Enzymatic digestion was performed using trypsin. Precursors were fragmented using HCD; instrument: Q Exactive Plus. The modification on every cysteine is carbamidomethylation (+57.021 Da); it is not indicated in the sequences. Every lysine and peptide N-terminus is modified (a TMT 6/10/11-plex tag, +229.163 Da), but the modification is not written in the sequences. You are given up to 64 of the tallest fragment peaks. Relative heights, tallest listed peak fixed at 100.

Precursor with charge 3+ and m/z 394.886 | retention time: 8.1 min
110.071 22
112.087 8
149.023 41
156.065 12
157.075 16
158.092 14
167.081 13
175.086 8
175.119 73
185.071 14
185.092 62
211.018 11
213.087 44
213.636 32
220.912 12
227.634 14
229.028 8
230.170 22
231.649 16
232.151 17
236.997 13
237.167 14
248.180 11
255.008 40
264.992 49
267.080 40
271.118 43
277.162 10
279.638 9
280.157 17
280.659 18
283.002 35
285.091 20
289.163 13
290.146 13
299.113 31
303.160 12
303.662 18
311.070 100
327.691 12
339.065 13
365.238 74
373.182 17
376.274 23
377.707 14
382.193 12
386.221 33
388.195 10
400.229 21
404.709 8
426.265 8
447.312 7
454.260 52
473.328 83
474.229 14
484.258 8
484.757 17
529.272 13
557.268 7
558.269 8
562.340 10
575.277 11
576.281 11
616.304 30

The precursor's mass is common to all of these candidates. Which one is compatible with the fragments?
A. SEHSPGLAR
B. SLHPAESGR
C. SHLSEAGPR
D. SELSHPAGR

SHLSEAGPR, listed as C.

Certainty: almost certain, 98%
Assigned peaks:
110.071,imm(H)
112.087,imm(R-NH3)
158.092,y1-NH3
175.119,y1
227.634,b2 2+
230.170,tag ion
327.691,b4 2+
400.229,y4
426.265,a2
454.260,b2
529.272,y5
616.304,y6